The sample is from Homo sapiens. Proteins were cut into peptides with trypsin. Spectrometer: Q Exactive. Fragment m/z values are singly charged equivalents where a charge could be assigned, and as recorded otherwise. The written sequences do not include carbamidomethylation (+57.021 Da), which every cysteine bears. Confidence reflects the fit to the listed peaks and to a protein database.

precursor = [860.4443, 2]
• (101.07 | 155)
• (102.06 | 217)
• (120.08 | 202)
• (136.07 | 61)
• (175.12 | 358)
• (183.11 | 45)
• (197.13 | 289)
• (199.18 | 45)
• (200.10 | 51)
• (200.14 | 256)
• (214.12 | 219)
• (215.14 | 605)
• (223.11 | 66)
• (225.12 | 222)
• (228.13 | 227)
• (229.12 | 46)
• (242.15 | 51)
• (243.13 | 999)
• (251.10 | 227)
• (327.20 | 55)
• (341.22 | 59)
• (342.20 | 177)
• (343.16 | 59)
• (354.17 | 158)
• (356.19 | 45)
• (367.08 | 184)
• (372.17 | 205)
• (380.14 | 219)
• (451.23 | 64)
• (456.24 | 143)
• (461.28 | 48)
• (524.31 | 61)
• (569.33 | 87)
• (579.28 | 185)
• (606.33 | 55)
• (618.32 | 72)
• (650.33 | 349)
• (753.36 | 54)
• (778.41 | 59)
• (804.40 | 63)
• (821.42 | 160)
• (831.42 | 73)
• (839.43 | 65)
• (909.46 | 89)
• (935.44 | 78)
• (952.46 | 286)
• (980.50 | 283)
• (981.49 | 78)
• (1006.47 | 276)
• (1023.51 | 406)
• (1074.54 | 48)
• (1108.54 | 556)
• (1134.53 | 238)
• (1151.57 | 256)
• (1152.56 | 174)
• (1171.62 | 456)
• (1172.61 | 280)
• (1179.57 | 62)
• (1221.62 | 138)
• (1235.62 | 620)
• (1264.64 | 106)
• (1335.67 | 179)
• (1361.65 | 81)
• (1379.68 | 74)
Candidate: LEVNLQAMK[+43.0058]AQFER [90%]
Modifications: carbamylation on K9
Theoretical neutral mass: 1718.8774 Da
Bond coverage: 11 of 13
Taxon: Homo sapiens
Observed mass: 1718.874 Da
Order not fixed by the main ion series: L1-E2, F12-E13
Peaks accounted for: [(243.13, "b2"), (215.14, "a2"), (1023.51, "y8"), (175.12, "y1"), (650.33, "y5"), (952.46, "y7"), (1006.47, "y8-NH3"), (1151.57, "y9"), (200.14, "NL-CO internal"), (1134.53, "y9-NH3"), (228.13, "NL internal"), (225.12, "b2-H2O"), (214.12, "VN internal"), (102.06, "Imm-E"), (120.08, "Imm-F"), (579.28, "y4"), (342.20, "b3"), (821.42, "y6"), (101.07, "Imm-Q"), (456.24, "b4"), (1264.64, "y10"), (569.33, "b5"), (1361.65, "y11-NH3"), (935.44, "y7-NH3"), (451.23, "y3"), (804.40, "y6-NH3"), (343.16, "EVN internal"), (327.20, "VNL internal"), (200.10, "QA internal"), (242.15, "LQ internal"), (229.12, "EV internal"), (356.19, "NLQ internal")]